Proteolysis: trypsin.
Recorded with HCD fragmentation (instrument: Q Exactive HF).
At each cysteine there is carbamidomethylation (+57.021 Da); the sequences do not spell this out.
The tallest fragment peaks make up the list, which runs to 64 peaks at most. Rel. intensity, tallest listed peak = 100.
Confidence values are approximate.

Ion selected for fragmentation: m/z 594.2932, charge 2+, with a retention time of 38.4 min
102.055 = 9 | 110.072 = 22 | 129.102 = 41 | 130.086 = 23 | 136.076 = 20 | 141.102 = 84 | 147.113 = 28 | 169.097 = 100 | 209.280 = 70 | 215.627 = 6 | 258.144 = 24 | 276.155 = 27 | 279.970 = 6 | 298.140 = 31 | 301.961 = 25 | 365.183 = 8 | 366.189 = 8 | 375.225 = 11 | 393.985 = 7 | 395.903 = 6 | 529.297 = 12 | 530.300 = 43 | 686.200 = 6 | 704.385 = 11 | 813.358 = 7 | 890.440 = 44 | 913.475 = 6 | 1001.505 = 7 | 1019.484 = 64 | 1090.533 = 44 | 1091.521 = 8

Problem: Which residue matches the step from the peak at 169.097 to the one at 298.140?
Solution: Peak-to-peak difference 129.043; matches glutamate (E), residue mass 129.043.

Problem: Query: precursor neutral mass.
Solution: Evaluating 2 × (m/z − 1.00728) gives 1186.572 Da.

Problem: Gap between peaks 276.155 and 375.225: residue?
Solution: gap=99.070; residue=valine (V); residue mass=99.068

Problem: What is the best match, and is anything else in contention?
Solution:
- PAEGEDTLVEK, 99%

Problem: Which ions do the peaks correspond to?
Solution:
147.113,y(1)
276.155,y(2)
375.225,y(3)
704.385,y(6)
890.440,y(8)
1019.484,y(9)
1090.533,y(10)
169.097,b(2)
298.140,b(3)
813.358,b(8)
129.102,y(1)-H2O
130.086,y(1)-NH3
258.144,y(2)-H2O
141.102,a(2)
102.055,E immonium

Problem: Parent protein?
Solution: V-type proton ATPase catalytic subunit A (VHA-A, O23654), residues 593 to 603; the same sequence is also encoded elsewhere (other genes: 1).

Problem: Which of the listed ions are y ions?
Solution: y1, y2, y3, y6, y8, y9 and y10.

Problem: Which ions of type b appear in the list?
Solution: b2, b3 and b8.